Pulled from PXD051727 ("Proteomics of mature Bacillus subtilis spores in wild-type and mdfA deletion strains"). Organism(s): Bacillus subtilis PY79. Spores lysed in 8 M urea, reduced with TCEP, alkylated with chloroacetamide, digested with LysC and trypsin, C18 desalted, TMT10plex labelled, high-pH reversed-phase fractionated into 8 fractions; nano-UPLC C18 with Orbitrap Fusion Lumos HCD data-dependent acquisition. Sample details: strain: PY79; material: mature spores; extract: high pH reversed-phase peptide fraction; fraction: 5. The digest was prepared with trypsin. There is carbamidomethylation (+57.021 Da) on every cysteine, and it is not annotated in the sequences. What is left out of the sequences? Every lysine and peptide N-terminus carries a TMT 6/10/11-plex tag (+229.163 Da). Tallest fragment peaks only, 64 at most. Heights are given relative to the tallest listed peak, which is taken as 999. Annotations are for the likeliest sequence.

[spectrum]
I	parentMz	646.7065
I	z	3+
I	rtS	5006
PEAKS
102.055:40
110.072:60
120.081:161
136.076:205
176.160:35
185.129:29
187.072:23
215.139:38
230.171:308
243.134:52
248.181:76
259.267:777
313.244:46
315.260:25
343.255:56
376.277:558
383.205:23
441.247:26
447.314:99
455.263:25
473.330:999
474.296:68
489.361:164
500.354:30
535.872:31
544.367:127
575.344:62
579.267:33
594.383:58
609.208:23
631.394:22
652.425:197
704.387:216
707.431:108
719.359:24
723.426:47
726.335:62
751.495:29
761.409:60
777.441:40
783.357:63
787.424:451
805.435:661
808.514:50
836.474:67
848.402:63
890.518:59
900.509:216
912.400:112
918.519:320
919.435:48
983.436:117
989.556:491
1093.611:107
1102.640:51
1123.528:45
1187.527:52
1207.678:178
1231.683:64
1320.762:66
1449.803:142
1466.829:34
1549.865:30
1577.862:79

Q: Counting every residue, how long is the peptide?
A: Length: 13 residues.

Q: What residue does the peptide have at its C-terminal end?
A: Lysine, K.

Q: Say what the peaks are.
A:
- y2, 473.330
- b5, 805.435
- y1, 376.277
- b7, 989.556
- b5-H2O, 787.424
- b6, 918.519
- tag ion, 230.171
- b4, 704.387
- b6-H2O, 900.509
- imm Y, 136.076
- y3, 544.367
- y4, 707.431
- y12-H2O, 1577.862
- b2, 474.296
- y5, 836.474
- b9, 1231.683
- b3, 575.344
- b1, 343.255
- internal LE, 243.134
- b8, 1102.640
- imm E, 102.055
- a5, 777.441
- internal TL, 215.139
- internal LA, 185.129
- y10^3, 455.263
- a1, 315.260

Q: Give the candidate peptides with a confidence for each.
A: LMTETLALEYAPK
Confidence in the match: 0.99
Runners-up: -
Looks chimeric with: DM[+15.9949]SFGEAFGVYIK/3 at m/z 646.68, with y2 489.361, b3 579.267, y3 652.425, b4 726.335, y4 751.495, b5 783.357, y5 808.514, b6 912.400, b7 983.436, b9 1187.527